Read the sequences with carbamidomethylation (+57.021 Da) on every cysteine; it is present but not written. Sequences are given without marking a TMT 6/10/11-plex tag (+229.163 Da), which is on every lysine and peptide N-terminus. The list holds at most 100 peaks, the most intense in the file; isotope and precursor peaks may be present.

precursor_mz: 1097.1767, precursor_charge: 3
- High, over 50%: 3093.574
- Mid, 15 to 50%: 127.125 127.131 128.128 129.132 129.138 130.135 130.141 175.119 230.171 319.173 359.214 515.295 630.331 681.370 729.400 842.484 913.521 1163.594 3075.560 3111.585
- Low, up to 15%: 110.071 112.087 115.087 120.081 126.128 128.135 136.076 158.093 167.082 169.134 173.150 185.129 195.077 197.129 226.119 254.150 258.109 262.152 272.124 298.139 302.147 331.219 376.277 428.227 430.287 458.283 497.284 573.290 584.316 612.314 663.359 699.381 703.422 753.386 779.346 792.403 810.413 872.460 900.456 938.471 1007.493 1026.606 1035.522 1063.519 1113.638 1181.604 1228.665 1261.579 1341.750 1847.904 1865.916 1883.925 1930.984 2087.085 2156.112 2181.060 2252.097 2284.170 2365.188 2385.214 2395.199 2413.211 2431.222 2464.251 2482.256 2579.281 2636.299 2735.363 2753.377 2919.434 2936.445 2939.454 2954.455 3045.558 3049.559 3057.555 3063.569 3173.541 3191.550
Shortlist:
#1 EVGDVIALSDITSSGAADRS(+79.97)QEPS(+79.97)PVGSR, 80%
#2 EVGDVIALSDITS(+79.97)SGAADRSQEPS(+79.97)PVGSR, 5%
#3 EVGDVIALSDITSS(+79.97)GAADRSQEPS(+79.97)PVGSR, 5%
Protein match: Protein Aster-A (GRAMD1A, Q96CP6)
Protein positions: 244-272
Species: Homo sapiens
Precursor neutral mass: 3288.508 Da
Peak labels for the first candidate: R-NH3 immonium at 112.087 | tag reporter at 126.128 | tag reporter at 127.125 | tag reporter at 127.131 | tag reporter at 128.128 | tag reporter at 128.135 | tag reporter at 129.132 | tag reporter at 129.138 | tag reporter at 130.135 | tag reporter at 130.141 | y1-NH3 at 158.093 | internal-PV-CO at 169.134 | y1 at 175.119 | internal-IA at 185.129 | internal-PV at 197.129 | intact tag at 230.171 | internal-PVG at 254.150 | internal-QE at 258.109 | y2 at 262.152 | internal-VGD at 272.124 | y3-NH3 at 302.147 | y3 at 319.173 | a1 at 331.219 | b1 at 359.214 | a2 at 430.287 | b2 at 458.283 | y6-H3PO4 at 584.316 | b4 at 630.331 | y7-H3PO4 at 681.370 | b5 at 729.400 | y7 at 779.346 | y8-H3PO4 at 810.413 | b6 at 842.484 | b7 at 913.521 | y9-H3PO4 at 938.471 | b8 at 1026.606 | b9 at 1113.638 | b10 at 1228.665 | y11-H3PO4 at 1261.579 | b11 at 1341.750 | b18 at 1930.984 | b19 at 2087.085 | b20-H3PO4 at 2156.112 | b21-H3PO4 at 2284.170 | b22-H3PO4 at 2413.211

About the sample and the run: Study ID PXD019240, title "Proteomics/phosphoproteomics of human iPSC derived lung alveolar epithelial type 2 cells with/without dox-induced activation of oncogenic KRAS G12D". Sample from Homo sapiens. Sample conditions: strain: iPSC line with NKX2-1 GFP and SFTPC tdTomato reporters; material: iPSC-derived alveolar epithelial type 2 cells; genotype: doxycycline-inducible KRAS G12D in AAVS1; extract: phosphopeptide enrichment; tmt mix: doxycycline vs vehicle. Digest: trypsin. Source instrument: Q Exactive HF-X. Fragment m/z values are singly charged equivalents where a charge could be assigned, and as recorded otherwise.